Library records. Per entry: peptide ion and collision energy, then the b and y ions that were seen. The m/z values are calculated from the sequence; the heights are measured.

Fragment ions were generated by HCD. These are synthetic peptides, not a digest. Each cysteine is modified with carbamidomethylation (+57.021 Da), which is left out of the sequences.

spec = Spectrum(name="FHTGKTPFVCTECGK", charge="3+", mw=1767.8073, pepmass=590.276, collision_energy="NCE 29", peakList=[(285.135, 100, "b2"), (754.286, 84, "y6"), (742.847, 64, "y13++"), (147.113, 52, "y1"), (1097.475, 48, "y9"), (853.354, 45, "y7"), (364.165, 32, "y3"), (549.241, 32, "y9++"), (594.255, 26, "y5"), (204.134, 20, "y2"), (493.208, 15, "y4"), (1000.423, 14, "y8"), (377.647, 13, "y6++"), (1198.523, 12, "y10"), (385.203, 11, "b7++"), (672.346, 11, "b6"), (458.737, 10, "b8++"), (692.323, 9, "y12++"), (811.377, 9, "y14++"), (386.182, 8, "b3"), (703.332, 8, "b12++"), (638.811, 6, "b11++"), (783.347, 6, "b13++")])

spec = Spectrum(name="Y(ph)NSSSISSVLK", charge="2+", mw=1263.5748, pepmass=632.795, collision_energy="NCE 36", peakList=[(358.080, 100, "b2"), (533.329, 94, "y5"), (907.509, 86, "y9"), (260.197, 70, "y2"), (733.445, 60, "y7"), (820.477, 56, "y8"), (147.113, 54, "y1"), (646.413, 33, "y6"), (446.297, 32, "y4"), (445.112, 23, "b3"), (359.265, 20, "y3"), (1021.552, 9, "y10")])

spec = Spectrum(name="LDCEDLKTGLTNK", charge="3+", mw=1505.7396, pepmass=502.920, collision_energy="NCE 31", peakList=[(697.335, 100, "y12++"), (639.822, 61, "y11++"), (633.357, 37, "y6"), (229.118, 18, "b2"), (761.452, 14, "y7"), (532.309, 13, "y5"), (147.113, 12, "y1"), (437.771, 12, "y8++"), (261.156, 11, "y2"), (362.203, 10, "y3"), (559.806, 10, "y10++"), (633.218, 9, "b5"), (989.563, 9, "y9"), (874.536, 8, "y8"), (1118.605, 6, "y10"), (381.229, 5, "y7++"), (495.285, 5, "y9++"), (389.149, 4, "b3"), (475.287, 3, "y4"), (518.192, 3, "b4"), (1032.467, 1, "b9")])

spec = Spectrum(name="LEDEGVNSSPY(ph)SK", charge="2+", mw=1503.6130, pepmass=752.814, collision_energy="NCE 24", peakList=[(862.334, 100, "y7"), (574.227, 98, "y4"), (1018.424, 54, "y9"), (1262.494, 51, "y11"), (243.134, 48, "b2"), (748.291, 43, "y6"), (661.259, 42, "y5"), (643.293, 35, "b6"), (358.161, 29, "b3"), (631.750, 26, "y11++"), (487.203, 22, "b4"), (931.400, 17, "b9"), (961.403, 17, "y8"), (757.336, 14, "b7"), (844.368, 14, "b8"), (696.272, 13, "y12++"), (1147.467, 13, "y10"), (234.145, 10, "y2"), (544.225, 10, "b5"), (477.174, 6, "y3"), (147.113, 4, "y1"), (1271.483, 4, "b11"), (1391.536, 2, "y12"), (1358.515, 1, "b12")])

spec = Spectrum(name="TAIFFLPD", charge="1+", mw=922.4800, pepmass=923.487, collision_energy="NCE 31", peakList=[(231.098, 100, "y2"), (433.245, 95, "b4"), (286.176, 85, "b3"), (580.313, 73, "b5"), (344.182, 37, "y3"), (173.092, 24, "b2"), (693.397, 16, "b6")])

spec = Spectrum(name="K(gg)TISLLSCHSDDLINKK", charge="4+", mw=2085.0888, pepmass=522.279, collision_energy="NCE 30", peakList=[(658.817, 100, "y11++"), (715.359, 86, "y12++"), (815.417, 67, "y14++"), (657.393, 37, "b5"), (771.901, 29, "y13++"), (544.309, 27, "b4"), (389.251, 24, "y3"), (535.285, 21, "y9++"), (344.193, 18, "b2"), (615.301, 17, "y10++"), (457.277, 16, "b3"), (147.113, 13, "y1"), (736.346, 13, "b12++"), (502.335, 12, "y4"), (932.505, 11, "y8"), (308.213, 8, "y5++"), (615.419, 8, "y5"), (1069.564, 8, "y9"), (275.208, 7, "y2"), (792.888, 7, "b13++"), (477.242, 6, "y12+++"), (439.547, 4, "y11+++"), (509.273, 4, "b8++"), (647.335, 4, "b16+++"), (251.671, 3, "y4++"), (365.727, 3, "y6++")])

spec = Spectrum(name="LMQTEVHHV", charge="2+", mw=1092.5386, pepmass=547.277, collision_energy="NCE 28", peakList=[(849.421, 100, "y7"), (721.363, 75, "y6"), (490.735, 47, "y8++"), (245.132, 30, "b2"), (425.214, 26, "y7++"), (980.462, 26, "y8"), (255.145, 22, "y2"), (392.204, 22, "y3"), (373.190, 18, "b3"), (620.315, 18, "y5")])

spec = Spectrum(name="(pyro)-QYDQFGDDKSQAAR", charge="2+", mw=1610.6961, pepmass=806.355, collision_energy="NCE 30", peakList=[(947.454, 100, "y9"), (1094.522, 47, "y10"), (390.130, 44, "b3"), (532.284, 44, "y5"), (518.188, 39, "b4"), (775.406, 37, "y7"), (547.765, 36, "y10++"), (660.379, 35, "y6"), (175.119, 31, "y1"), (611.794, 24, "y11++"), (474.231, 20, "y9++"), (890.433, 20, "y8"), (317.193, 19, "y3"), (665.257, 16, "b5"), (275.103, 13, "b2"), (445.252, 13, "y4"), (246.156, 12, "y2"), (669.308, 12, "y12++")])

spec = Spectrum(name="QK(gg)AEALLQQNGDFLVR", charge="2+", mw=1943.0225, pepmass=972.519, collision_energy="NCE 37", peakList=[(534.340, 100, "y4"), (1189.632, 63, "y10"), (175.119, 49, "y1"), (1076.548, 47, "y9"), (1573.833, 36, "y14"), (1302.716, 35, "y11"), (948.490, 32, "y8"), (1373.754, 32, "y12"), (820.431, 21, "y7"), (706.388, 20, "y6"), (1502.796, 17, "y13"), (442.241, 13, "b3"), (274.187, 10, "y2"), (371.204, 8, "b2"), (387.271, 7, "y3"), (649.367, 7, "y5")])

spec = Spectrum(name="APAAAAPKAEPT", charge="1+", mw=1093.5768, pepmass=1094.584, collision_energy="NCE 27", peakList=[(878.473, 100, "b10"), (642.346, 71, "y6"), (749.430, 28, "b9"), (453.246, 23, "b6"), (713.383, 15, "y7"), (382.208, 10, "b5"), (678.393, 9, "b8"), (926.494, 6, "y10"), (311.171, 4, "b4"), (784.420, 4, "y8"), (855.457, 4, "y9"), (975.526, 3, "b11"), (1023.547, 3, "y11"), (217.118, 2, "y2"), (240.134, 2, "b3")])

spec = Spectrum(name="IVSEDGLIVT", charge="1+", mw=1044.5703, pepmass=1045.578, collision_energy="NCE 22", peakList=[(827.451, 100, "b8"), (714.367, 84, "b7"), (926.519, 83, "b9"), (601.283, 13, "b6"), (833.425, 9, "y8"), (544.261, 7, "b5"), (213.160, 2, "b2"), (429.234, 2, "b4"), (617.350, 2, "y6"), (746.393, 2, "y7")])

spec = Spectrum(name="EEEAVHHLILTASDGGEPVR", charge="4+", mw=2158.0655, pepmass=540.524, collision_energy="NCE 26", peakList=[(371.240, 100, "y3"), (614.326, 23, "y6"), (186.124, 21, "y3++"), (557.304, 14, "y5"), (586.309, 13, "b10++"), (175.119, 11, "y1"), (529.767, 11, "b9++"), (636.833, 11, "b11++"), (729.353, 11, "y7"), (500.283, 9, "y4"), (672.351, 9, "b12++"), (830.402, 9, "b16++"), (773.381, 7, "b14++"), (715.867, 6, "b13++"), (274.187, 5, "y2"), (473.225, 5, "b8++"), (801.892, 5, "b15++"), (945.442, 5, "b8"), (1058.526, 5, "b9"), (816.385, 4, "y8"), (1171.611, 4, "b10"), (534.618, 3, "y15+++"), (307.666, 2, "y6++"), (534.930, 2, "b15+++"), (832.358, 2, "b7"), (259.092, 1, "b2"), (894.924, 1, "b17++")])

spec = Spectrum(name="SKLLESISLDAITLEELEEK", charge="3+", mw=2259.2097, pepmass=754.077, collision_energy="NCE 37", peakList=[(990.499, 100, "y8"), (776.367, 84, "y6"), (889.451, 57, "y7"), (518.282, 47, "y4"), (647.325, 38, "y5"), (276.155, 32, "y2"), (405.198, 32, "y3"), (1086.604, 31, "b10"), (1157.641, 30, "b11"), (571.345, 27, "b5"), (216.134, 26, "b2"), (771.461, 24, "b7"), (147.113, 21, "y1"), (442.302, 20, "b4"), (658.377, 20, "b6"), (858.493, 17, "b8"), (329.218, 16, "b3"), (1103.583, 15, "y9"), (1174.620, 6, "y10"), (971.577, 5, "b9"), (1289.647, 5, "y11"), (445.229, 4, "y7++"), (686.390, 4, "b13++"), (429.750, 3, "b8++"), (543.806, 3, "b10++")])